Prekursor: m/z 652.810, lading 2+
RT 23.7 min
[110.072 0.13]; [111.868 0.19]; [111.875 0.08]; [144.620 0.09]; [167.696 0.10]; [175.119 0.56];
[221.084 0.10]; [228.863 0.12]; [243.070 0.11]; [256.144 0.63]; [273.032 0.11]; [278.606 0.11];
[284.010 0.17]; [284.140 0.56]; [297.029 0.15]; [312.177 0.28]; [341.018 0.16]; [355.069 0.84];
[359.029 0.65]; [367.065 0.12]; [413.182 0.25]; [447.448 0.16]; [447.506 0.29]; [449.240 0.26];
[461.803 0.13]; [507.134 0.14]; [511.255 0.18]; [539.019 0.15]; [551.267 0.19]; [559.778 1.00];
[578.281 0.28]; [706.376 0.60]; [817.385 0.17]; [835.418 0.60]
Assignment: ADPWEKEHHR (99%)
Elemental formula: C57H81N19O17
Calculated mass: 1303.6058 Da
Bond coverage: 8 of 9
From protein: Protein PIMREG (PIMREG, Q9BSJ6)
Organism: Homo sapiens
Neutral mass: 1303.605 Da
Ion assignments:
y8++ 559.778
internal PW-CO 256.144
y6 835.418
y5 706.376
y1 175.119
internal PW 284.140
y4 578.281
y2 312.177
y3 449.240
internal PWE 413.182
y8-NH3++ 551.267
y7++ 511.255
H immonium 110.072

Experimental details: The biological material was derived from Homo sapiens. Precursor fragmentation: HCD.